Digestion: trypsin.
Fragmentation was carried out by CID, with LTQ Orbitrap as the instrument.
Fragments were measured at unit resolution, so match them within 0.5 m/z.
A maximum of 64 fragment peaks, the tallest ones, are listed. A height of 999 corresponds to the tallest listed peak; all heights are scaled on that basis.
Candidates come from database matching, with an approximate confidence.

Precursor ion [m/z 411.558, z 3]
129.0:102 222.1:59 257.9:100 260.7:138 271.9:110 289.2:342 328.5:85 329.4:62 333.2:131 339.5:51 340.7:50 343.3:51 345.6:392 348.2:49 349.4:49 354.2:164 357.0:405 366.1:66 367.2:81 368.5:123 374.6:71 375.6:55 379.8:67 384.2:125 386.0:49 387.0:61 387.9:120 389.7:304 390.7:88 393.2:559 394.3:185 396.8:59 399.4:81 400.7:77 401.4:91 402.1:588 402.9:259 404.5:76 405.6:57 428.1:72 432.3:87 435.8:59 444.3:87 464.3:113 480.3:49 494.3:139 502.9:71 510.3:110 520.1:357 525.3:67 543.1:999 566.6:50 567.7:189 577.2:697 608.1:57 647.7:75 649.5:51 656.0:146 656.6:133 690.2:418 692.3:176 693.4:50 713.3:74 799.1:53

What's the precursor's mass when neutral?
1231.652 Da, which is the difference m/z − 1.00728 multiplied by 3.

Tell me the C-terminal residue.
That is lysine (K).

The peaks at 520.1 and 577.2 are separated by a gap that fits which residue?
Difference 57.1, in line with glycine (G) (residue mass 57.0).

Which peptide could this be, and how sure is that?
KVDTVLGPEM(ox)K, secure

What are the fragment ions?
y1-H2O+ 129.0, y4++ 260.7, b5++ 271.9, y5++ 289.2, b6++ 328.5, b3+ 343.3, y6++ 345.6, b7++ 357.0, b4+ 444.3, y9-H2O++ 494.3, y4+ 520.1, b5+ 543.1, y5+ 577.2, y6+ 690.2, b7+ 713.3

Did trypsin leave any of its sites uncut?
1, on the C-terminal side of K1.

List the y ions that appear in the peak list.
y4, y5 and y6.

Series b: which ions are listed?
b3, b4, b5, b6 and b7.